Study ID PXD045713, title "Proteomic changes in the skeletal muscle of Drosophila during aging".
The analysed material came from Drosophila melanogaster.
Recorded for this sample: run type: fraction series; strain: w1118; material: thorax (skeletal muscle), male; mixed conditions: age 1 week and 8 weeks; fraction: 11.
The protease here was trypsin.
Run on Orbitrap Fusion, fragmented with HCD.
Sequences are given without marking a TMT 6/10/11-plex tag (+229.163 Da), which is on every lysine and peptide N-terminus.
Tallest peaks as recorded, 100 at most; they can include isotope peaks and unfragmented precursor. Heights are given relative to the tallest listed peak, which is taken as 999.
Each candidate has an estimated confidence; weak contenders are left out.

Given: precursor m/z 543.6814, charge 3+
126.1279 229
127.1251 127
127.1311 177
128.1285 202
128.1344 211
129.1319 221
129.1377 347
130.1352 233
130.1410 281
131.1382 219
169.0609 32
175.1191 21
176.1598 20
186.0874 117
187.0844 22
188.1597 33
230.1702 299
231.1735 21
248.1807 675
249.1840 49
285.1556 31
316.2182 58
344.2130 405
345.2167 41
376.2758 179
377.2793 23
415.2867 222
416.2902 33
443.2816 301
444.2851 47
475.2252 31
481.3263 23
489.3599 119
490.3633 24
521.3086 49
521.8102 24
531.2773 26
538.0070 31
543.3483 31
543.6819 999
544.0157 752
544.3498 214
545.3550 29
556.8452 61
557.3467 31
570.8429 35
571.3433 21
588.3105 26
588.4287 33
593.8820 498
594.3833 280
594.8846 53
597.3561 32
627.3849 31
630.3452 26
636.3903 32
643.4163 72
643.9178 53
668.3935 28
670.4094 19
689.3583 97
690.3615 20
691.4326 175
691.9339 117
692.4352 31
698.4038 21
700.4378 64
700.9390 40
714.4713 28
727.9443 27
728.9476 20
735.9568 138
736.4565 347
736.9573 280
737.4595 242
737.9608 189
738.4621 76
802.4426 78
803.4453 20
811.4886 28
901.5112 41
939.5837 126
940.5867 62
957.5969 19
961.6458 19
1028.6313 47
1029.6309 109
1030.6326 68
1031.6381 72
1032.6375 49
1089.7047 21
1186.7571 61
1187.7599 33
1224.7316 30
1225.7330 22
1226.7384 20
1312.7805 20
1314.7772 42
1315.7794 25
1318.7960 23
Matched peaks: 126.13 reporter ion; 127.13 reporter ion; 127.13 reporter ion; 128.13 reporter ion; 128.13 reporter ion; 129.13 reporter ion; 129.14 reporter ion; 130.14 reporter ion; 130.14 reporter ion; 131.14 reporter ion; 230.17 cleaved tag; 231.17 cleaved tag isotope; 316.22 a(1); 344.21 b(1); 345.22 b(1) isotope; 376.28 y(1); 377.28 y(1) isotope; 415.29 a(2); 416.29 a(2) isotope; 443.28 b(2); 444.29 b(2) isotope; 481.33 y(4)^2+; 538.01 precursor-NH3^3+; 543.68 precursor^3+; 544.02 precursor^3+ isotope; 544.35 precursor^3+ 2nd isotope; 593.88 y(6)^2+; 594.38 y(6)^2+ isotope; 594.88 y(6)^2+ 2nd isotope; 627.38 b(7)^2+; 643.42 y(7)^2+; 643.92 y(7)^2+ isotope; 668.39 b(4); 811.49 internal PQIKD; 961.65 y(4); 1089.70 y(5); 1186.76 y(6); 1187.76 y(6) isotope
Peptide candidates:
1) NVPQIKDK | very strong
Chemical formula: C65[13C]12H132N15[15N]3O19
Calculated monoisotopic mass: 1628.0230 Da
Error: -0.4 ppm
Backbone bonds with an ion: 5 of 7
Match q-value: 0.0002
Protein: General odorant-binding protein 56h (Obp56h, Q9V8Y9)
Order not shown by the fragments: I5-D7